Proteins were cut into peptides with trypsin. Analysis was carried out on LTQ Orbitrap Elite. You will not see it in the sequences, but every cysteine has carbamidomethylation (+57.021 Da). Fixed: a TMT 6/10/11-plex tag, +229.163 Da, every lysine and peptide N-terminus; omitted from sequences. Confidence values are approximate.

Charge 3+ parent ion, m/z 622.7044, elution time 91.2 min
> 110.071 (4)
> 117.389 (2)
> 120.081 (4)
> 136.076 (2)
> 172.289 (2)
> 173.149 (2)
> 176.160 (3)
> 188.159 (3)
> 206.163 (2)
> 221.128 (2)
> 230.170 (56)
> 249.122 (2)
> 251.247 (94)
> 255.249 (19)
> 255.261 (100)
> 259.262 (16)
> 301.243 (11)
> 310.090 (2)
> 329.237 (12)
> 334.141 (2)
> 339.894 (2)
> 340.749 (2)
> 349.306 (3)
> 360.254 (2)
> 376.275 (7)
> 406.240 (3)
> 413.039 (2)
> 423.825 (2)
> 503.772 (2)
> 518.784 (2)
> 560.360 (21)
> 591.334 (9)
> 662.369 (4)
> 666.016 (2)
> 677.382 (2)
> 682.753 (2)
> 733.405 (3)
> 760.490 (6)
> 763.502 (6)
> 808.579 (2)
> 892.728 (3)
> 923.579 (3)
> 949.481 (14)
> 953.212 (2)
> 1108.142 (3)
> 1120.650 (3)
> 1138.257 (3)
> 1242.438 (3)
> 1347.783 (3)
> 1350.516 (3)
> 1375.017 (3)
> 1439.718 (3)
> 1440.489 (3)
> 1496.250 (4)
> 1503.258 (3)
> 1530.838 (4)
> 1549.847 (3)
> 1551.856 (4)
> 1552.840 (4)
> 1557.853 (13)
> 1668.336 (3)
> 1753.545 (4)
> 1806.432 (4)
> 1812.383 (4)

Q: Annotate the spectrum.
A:
y1 +K: 376.275
y3 +PS: 560.360
b1 +V: 329.237
b3 +FD: 591.334
b4 +A: 662.369
b5 +A: 733.405
b7 +TD: 949.481
a1: 301.243
imm. F: 120.081
tag ion: 230.170

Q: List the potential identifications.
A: VFDAATDKPSK
Reliability: 0.99

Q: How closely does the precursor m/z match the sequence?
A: Against the calculated m/z of 622.7028, the error is +2.5 ppm.

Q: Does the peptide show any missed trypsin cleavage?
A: No, none.